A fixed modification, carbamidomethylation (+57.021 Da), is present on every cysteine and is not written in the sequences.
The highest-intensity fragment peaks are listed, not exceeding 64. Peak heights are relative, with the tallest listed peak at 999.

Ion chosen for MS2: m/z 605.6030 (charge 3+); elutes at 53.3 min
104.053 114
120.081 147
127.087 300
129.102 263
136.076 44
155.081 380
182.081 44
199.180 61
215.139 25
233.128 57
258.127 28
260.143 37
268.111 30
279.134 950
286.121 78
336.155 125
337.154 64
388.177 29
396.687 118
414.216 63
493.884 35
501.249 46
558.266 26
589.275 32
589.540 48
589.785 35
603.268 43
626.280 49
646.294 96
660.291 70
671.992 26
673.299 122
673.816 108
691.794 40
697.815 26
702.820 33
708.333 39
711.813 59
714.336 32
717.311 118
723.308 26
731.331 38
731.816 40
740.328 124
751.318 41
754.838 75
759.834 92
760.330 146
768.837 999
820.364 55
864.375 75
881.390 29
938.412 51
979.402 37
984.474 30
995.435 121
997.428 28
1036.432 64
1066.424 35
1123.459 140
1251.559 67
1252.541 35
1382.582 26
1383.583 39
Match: GPMKSGN[Deamidated]FGGSRNMGGPY
Conf.: secure, 99%
PTMs: deamidation on N7; Formula: C76H115N23O25S2; Backbone bonds with an ion: 15 of 17; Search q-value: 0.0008; Protein match: Heterogeneous nuclear ribonucleoproteins A2/B1 (HNRNPA2B1, P22626); Position in protein: 314-331; Protein's organism: Homo sapiens
Assignments: imm(M) 104.053, imm(F) 120.081, a2 127.087, imm(Y) 136.076, b2 155.081, y1 182.081, a3 258.127, MK internal 260.143, b3-H2O 268.111, y2 279.134, b3 286.121, y3 336.155, b7²⁺ 337.154, b4 414.216, b5 501.249, b6 558.266, b12²⁺ 589.275, b13²⁺ 646.294, b7 673.299, b14²⁺ 711.813, b15-NH3²⁺ 731.816, b15²⁺ 740.328, b16-H2O²⁺ 759.834, b16-NH3²⁺ 760.330, b16²⁺ 768.837, b8 820.364, y8-NH3 864.375, y8 881.390, y9 938.412, y10 995.435, y14-H2O 1383.583

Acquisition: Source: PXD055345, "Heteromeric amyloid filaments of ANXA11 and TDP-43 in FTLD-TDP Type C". Sample from Homo sapiens. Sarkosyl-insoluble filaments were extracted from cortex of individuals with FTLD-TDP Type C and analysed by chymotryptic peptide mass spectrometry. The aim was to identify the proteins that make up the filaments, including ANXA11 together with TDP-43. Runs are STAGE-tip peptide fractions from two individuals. For digestion, chymotrypsin was used. Instrument and fragmentation method: Q Exactive Plus, HCD.